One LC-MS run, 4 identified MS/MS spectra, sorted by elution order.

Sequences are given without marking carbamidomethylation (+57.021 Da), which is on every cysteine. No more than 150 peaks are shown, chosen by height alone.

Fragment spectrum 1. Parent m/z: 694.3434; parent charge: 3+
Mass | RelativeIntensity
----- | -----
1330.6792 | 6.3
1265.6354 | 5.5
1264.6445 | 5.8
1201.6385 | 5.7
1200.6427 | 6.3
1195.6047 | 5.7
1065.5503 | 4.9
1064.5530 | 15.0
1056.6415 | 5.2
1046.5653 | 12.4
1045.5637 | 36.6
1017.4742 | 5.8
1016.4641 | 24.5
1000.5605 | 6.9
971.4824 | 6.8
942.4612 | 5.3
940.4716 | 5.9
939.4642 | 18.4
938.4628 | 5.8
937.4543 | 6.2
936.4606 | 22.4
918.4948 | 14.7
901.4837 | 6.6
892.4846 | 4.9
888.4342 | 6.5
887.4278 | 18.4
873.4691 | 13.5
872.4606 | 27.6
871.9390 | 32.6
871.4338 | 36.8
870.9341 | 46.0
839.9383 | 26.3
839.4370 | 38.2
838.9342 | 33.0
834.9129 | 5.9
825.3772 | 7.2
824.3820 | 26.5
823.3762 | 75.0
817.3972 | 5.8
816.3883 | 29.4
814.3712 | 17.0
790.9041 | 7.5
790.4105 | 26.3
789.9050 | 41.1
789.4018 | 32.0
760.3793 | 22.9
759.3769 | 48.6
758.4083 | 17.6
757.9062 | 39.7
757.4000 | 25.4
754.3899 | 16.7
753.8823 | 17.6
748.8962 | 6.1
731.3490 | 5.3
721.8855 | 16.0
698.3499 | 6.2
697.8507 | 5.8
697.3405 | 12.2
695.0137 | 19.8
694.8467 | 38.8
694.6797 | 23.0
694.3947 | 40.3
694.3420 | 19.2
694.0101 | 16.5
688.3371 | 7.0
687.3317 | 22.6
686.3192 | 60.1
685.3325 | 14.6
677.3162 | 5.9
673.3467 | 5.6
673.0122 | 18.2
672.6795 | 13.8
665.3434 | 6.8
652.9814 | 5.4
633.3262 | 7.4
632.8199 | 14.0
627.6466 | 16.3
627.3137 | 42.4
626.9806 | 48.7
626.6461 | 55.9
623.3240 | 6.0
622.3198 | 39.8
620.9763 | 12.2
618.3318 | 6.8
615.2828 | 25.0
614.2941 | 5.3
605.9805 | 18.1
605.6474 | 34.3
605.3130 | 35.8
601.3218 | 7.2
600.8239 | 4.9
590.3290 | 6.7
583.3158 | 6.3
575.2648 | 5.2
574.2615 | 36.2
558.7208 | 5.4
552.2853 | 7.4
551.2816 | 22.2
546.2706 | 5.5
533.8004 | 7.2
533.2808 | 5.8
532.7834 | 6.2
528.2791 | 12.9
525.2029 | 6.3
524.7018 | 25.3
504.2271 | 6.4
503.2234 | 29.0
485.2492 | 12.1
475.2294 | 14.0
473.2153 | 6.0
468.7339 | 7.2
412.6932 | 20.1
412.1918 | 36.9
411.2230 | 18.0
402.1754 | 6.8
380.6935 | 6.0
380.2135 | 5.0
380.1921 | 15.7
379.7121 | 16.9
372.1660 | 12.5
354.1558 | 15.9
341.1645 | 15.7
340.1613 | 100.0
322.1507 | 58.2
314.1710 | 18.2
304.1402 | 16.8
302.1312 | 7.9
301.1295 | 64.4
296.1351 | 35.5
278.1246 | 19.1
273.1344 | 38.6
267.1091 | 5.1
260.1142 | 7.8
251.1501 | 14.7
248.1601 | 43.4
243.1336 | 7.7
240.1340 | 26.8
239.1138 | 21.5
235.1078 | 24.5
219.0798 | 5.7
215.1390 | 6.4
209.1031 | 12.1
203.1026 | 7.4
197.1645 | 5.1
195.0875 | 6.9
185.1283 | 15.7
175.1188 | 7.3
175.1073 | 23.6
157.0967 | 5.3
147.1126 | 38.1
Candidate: TTHYALEAEKIHAGM(+15.99)YTK selected as M+1 (prob. 99%)
Modified residues: oxidation on M15; From protein: Chain A, Rubrerythrin From Pyrococcus Furiosus (COPRO5265_0476, B5Y7T8); Precursor neutral mass: 2080.008 Da (M+1 peak)
Ion assignments:
147.11: y1+
175.11: a2+
185.13: internal AL
203.10: b2+
209.10: internal HA
215.14: internal LE-CO
235.11: internal YA
239.11: internal TH
243.13: internal LE
248.16: y2+
251.15: internal IH
273.13: internal HY-CO
301.13: internal HY
302.13: internal HY 13C
314.17: internal ALE
322.15: b3-H2O+
340.16: b3+
341.16: b3+ 13C
372.17: internal HYA
380.19: y7-CH4SO++
380.69: y7-CH4SO++ 13C
402.18: internal THY
411.22: y3+
412.19: y7++
412.69: y7++ 13C
468.73: y8++
473.22: internal THYA
475.23: a4+
485.25: internal HYAL
503.22: b4+
504.23: b4+ 13C
532.78: y9++
533.28: y9++ 13C
546.27: a5+
551.28: y5-CH4SO+
552.29: y5-CH4SO+ 13C
574.26: b5+
575.26: b5+ 13C
600.82: y11-CH4SO++
601.32: y11-CH4SO++ 13C
615.28: y5+
622.32: y6-CH4SO+
623.32: y6-CH4SO+ 13C
626.65: y16+++
626.98: y16+++ 13C
627.31: y16+++ 13C2
627.65: y16+++ 13C3
632.82: y11++
633.33: y11++ 13C
665.34: y12-CH4SO++
672.68: precursor-CH4SO+++
673.01: precursor-CH4SO+++ 13C
673.35: precursor-CH4SO+++ 13C2
686.32: y6+
694.01: precursor+++
694.34: precursor+++ 13C
694.68: precursor+++ 13C2
695.01: precursor+++ 13C3
697.34: y12++
697.85: b12++
698.35: b12++ 13C
721.89: y13-CH4SO++
753.88: y13++
754.39: y13++ 13C
757.40: y14-CH4SO++
757.91: y14-CH4SO++ 13C
758.41: y14-CH4SO++ 13C2
759.38: y7-CH4SO+
760.38: y7-CH4SO+ 13C
789.40: y14++
789.91: y14++ 13C
790.41: y14++ 13C2
816.39: b7+
817.40: b7+ 13C
823.38: y7+
824.38: y7+ 13C
838.93: y15-CH4SO++
839.44: y15-CH4SO++ 13C
839.94: y15-CH4SO++ 13C2
870.93: y15++
871.43: y15++ 13C
871.94: y15++ 13C2
872.46: y8-CH4SO+
873.47: y8-CH4SO+ 13C
887.43: b8+
888.43: b8+ 13C
936.46: y8+
939.46: y16++
1000.56: y9-CH4SO+
1016.46: b9+
1017.47: b9+ 13C
1064.55: y9+
1065.55: y9+ 13C
1200.64: y11-CH4SO+
1201.64: y11-CH4SO+ 13C
1264.64: y11+

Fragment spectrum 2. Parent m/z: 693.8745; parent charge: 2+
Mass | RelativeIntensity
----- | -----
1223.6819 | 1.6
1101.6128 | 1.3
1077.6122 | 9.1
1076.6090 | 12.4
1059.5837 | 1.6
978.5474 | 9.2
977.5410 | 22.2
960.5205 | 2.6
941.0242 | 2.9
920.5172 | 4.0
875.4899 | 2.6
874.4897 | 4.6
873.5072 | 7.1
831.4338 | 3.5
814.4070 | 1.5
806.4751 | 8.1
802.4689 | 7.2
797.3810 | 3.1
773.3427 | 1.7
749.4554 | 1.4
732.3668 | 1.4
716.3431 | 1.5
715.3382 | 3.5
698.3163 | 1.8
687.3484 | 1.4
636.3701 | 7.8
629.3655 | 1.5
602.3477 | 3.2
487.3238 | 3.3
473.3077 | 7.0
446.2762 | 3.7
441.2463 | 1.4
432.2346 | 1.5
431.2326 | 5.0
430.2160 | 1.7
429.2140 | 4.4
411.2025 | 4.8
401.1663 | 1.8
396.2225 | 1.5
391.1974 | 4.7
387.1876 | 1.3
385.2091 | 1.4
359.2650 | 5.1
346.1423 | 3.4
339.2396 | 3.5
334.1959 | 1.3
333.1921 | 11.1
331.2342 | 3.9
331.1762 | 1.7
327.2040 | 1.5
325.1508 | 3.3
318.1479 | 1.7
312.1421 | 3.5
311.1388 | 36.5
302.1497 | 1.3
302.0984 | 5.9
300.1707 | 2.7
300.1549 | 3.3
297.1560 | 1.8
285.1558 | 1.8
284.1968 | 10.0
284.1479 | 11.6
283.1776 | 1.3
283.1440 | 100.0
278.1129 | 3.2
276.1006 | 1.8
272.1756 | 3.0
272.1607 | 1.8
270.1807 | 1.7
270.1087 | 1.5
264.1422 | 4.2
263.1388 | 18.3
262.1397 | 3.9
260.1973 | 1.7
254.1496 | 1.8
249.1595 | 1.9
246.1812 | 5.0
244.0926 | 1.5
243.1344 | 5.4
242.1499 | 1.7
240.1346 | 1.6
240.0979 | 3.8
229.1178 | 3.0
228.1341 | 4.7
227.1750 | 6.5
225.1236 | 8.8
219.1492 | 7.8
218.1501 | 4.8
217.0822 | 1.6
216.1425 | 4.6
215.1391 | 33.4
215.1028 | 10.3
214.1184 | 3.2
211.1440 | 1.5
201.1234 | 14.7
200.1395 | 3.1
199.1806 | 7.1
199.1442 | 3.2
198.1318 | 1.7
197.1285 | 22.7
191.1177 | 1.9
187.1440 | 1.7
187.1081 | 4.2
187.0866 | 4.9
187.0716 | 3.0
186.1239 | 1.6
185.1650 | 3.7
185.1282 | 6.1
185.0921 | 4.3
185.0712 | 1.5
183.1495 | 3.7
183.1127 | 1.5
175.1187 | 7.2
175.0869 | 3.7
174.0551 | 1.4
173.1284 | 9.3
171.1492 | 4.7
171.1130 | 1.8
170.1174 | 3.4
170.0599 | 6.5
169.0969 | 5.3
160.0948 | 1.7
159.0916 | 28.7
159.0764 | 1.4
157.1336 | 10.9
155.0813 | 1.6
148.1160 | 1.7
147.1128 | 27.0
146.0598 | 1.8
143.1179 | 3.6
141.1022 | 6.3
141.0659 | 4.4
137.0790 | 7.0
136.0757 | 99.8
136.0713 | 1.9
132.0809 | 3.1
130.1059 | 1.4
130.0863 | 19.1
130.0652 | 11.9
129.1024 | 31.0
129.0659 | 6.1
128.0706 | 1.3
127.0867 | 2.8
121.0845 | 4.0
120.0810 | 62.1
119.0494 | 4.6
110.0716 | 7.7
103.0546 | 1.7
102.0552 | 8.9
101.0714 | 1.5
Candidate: VN(+0.98)ADLASIDGVLAK (prob. 90%)
Modified residues: deamidation on N2; From protein: Fimbrial assembly family protein (Cthe_1102, A3DEF5); Precursor neutral mass: 1385.734 Da
Ion assignments:
129.10: y1-H2O+
130.09: y1-NH3+
130.11: y1-H2O+ 13C
147.11: y1+
148.12: y1+ 13C
187.11: a2+
200.14: y2-H2O+
201.12: y2-NH3+
215.10: b2+
218.15: y2+
331.23: y3+
401.17: b4+
487.32: y5+
602.35: y6+
802.47: y8+
873.51: y9+
1101.61: y11+

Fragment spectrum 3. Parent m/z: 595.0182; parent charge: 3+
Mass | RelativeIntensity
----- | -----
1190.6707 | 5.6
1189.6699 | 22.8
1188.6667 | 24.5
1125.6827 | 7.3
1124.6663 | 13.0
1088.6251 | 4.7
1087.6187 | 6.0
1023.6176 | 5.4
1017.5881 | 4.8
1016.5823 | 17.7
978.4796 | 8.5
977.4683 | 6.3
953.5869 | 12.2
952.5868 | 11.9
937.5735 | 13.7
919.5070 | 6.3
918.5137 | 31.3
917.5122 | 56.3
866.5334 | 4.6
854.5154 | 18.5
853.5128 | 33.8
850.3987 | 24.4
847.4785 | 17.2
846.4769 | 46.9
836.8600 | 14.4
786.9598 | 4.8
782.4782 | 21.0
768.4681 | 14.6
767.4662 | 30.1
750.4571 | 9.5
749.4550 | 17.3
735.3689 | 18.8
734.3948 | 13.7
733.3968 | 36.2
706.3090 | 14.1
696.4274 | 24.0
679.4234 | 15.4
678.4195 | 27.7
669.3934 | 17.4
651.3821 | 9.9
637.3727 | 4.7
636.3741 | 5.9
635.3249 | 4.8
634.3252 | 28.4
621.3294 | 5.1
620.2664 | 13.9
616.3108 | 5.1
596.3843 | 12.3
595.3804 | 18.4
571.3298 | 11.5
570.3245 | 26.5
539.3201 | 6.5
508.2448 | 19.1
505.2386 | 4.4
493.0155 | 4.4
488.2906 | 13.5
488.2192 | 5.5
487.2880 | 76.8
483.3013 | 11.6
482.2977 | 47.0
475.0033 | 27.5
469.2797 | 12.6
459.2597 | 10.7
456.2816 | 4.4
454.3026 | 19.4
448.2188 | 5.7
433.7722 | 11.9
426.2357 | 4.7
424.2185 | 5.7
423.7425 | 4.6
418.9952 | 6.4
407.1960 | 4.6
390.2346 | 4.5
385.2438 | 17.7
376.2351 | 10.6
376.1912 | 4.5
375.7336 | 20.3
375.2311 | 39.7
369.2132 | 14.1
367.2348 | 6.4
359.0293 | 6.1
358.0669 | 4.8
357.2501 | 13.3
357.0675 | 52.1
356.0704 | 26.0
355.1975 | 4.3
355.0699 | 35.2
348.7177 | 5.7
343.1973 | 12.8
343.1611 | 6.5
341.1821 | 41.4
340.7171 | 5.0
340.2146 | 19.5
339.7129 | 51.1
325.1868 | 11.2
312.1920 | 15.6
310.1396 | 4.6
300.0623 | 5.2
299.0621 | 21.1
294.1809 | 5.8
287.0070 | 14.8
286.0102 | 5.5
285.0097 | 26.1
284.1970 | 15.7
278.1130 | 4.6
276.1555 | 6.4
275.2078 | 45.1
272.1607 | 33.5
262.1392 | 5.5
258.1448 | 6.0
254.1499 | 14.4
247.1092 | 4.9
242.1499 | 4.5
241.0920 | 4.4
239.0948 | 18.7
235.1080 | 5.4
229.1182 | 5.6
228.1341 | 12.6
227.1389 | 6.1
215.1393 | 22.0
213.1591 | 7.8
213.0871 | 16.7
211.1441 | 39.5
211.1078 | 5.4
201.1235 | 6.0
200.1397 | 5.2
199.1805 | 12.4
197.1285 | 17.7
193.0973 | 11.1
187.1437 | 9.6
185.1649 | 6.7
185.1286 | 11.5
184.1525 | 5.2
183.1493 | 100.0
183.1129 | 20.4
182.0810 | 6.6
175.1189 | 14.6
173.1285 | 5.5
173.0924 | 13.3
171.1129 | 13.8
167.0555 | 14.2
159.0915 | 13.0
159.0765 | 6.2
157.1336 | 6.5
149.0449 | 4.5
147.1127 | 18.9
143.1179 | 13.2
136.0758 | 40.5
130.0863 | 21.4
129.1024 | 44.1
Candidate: PLTGLITAVALVM(+15.99)PDKK (prob. 99%)
Modified residues: oxidation on M13; From protein: Hdig domain protein (COPRO5265_1124, B5Y9I6); Precursor neutral mass: 1782.033 Da
Ion assignments:
129.10: y1-H2O+
130.09: y1-NH3+
147.11: y1+
183.15: a2+
184.15: a2+ 13C
211.14: b2+
242.15: internal AVA
254.15: internal LTG-H2O
272.16: internal LTG
275.21: y2+
284.20: a3+
294.18: b3-H2O+
312.19: b3+
341.18: internal PDK
343.20: internal TAVA
369.21: b4+
385.24: internal LTGL
390.23: y3+
423.74: y7++
454.30: a5+
459.26: y8++
469.28: y4-H2O+
482.30: b5+
483.30: b5+ 13C
487.29: y4+
488.22: internal M(+15.99)PDK
488.29: y4+ 13C
570.32: y5-CH4SO+
571.33: y5-CH4SO+ 13C
616.31: y5-H2O+
634.33: y5+
635.32: y5+ 13C
651.38: y12++
669.39: y6-CH4SO+
678.42: b7-H2O+
679.42: b7-H2O+ 13C
696.43: b7+
733.40: y6+
734.39: y6+ 13C
749.46: b8-H2O+
750.46: b8-H2O+ 13C
767.47: b8+
768.47: b8+ 13C
782.48: y7-CH4SO+
786.96: y15++
846.48: y7+
847.48: y7+ 13C
853.51: y8-CH4SO+
854.52: y8-CH4SO+ 13C
866.53: b9+
917.51: y8+
918.51: y8+ 13C
937.57: b10+
952.59: y9-CH4SO+
953.59: y9-CH4SO+ 13C
1016.58: y9+
1017.59: y9+ 13C
1023.62: y10-CH4SO+
1087.62: y10+
1088.63: y10+ 13C
1124.67: y11-CH4SO+
1188.67: y11+
1189.67: y11+ 13C
1190.67: y11+ 13C2

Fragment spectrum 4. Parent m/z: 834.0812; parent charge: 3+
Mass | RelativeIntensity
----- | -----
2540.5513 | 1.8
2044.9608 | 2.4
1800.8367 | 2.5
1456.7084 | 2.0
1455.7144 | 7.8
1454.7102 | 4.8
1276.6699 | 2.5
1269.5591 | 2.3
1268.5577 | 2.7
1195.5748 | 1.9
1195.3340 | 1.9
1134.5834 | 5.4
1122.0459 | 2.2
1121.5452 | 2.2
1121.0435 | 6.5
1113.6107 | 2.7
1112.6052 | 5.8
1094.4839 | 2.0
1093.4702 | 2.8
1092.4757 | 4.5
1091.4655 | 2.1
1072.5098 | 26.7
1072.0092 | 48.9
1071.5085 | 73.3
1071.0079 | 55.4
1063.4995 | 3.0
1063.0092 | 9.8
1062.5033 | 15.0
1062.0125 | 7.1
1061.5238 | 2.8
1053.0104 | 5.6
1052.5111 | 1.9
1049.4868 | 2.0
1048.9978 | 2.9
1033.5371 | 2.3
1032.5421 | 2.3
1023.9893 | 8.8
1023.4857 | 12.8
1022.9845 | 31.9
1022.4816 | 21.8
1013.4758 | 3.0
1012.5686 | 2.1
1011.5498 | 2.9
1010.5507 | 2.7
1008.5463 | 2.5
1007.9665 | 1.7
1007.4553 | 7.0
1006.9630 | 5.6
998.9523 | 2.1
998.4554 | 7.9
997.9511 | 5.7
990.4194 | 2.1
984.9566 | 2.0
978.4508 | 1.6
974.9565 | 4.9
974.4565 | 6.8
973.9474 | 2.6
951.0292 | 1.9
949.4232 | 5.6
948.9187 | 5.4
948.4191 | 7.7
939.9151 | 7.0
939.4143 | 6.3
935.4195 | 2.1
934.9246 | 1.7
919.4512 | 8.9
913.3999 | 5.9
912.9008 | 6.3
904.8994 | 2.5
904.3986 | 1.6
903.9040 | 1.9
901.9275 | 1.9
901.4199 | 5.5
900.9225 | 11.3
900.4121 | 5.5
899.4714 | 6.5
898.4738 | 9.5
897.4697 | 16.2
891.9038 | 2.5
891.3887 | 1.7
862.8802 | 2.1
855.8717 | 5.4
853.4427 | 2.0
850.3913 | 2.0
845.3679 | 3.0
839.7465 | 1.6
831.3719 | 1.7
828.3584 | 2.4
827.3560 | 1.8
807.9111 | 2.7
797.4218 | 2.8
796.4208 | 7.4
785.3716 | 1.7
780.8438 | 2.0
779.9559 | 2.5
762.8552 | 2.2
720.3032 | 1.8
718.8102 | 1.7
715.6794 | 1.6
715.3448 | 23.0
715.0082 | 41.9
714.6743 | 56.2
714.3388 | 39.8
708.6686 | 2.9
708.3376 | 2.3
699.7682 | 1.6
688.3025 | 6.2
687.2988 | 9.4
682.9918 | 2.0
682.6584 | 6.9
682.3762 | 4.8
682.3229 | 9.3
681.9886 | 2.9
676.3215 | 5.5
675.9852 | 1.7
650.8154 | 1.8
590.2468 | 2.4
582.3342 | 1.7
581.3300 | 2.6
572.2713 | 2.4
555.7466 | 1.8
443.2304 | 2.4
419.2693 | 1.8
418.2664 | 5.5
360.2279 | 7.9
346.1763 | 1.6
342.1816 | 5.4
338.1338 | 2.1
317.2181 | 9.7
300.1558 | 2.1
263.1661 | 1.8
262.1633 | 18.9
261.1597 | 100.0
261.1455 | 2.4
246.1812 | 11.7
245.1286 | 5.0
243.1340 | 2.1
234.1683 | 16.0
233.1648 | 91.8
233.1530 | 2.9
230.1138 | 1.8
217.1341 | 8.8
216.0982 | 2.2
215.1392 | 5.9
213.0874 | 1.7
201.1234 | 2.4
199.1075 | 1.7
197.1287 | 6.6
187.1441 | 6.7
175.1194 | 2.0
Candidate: LFVPPFTEDGTYTITNTYTAVK with a sodium ion in place of a proton (+21.982 Da) (unlocalised) (prob. 90%)
From protein: Uncharacterized protein (MTH_60, O26166); Precursor neutral mass: 2499.222 Da
Ion assignments:
187.14: internal TI-CO
197.13: internal VP
201.12: y4-NH3++
215.14: internal TI
216.10: internal TN
217.13: internal PF-CO
233.16: a2+
234.17: a2+ 13C
245.13: internal PF
246.18: y2+
261.16: b2+
262.16: b2+ 13C
263.17: b2+ 13C2
317.22: y3+
342.18: internal PPF
346.18: internal PFT
360.23: b3+
418.27: y4+
419.27: y4+ 13C
443.23: internal PPFT
572.27: internal PPFTE
581.33: y5+
582.33: y5+ 13C
682.38: y6+
714.34: y19+++
714.67: y19+++ 13C
715.01: y19+++ 13C2
715.34: y19+++ 13C3
785.37: y14++
796.42: y7+
797.42: y7+ 13C
891.90: y16-NH3++
897.47: y8+
898.47: y8+ 13C
899.47: y8+ 13C2
900.41: y16++
973.95: y17++
1010.55: y9+
1011.55: y9+ 13C
1013.48: y18-H2O++
1022.48: y18++
1022.98: y18++ 13C
1023.49: y18++ 13C2
1023.99: y18++ 13C3
1071.01: y19++
1071.51: y19++ 13C
1072.01: y19++ 13C2
1072.51: y19++ 13C3
1800.84: b16-H2O+

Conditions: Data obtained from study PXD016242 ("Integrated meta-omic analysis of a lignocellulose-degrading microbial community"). Sample details: organism: SEM1b microbial consortium (Ruminiclostridium thermocellum, Coprothermobacter proteolyticus, Methanothermobacter thermautotrophicus and others); material: cells from culture; medium: spruce cellulose medium; time: 13 h. Digested with trypsin. Recorded with HCD fragmentation (instrument: Q Exactive).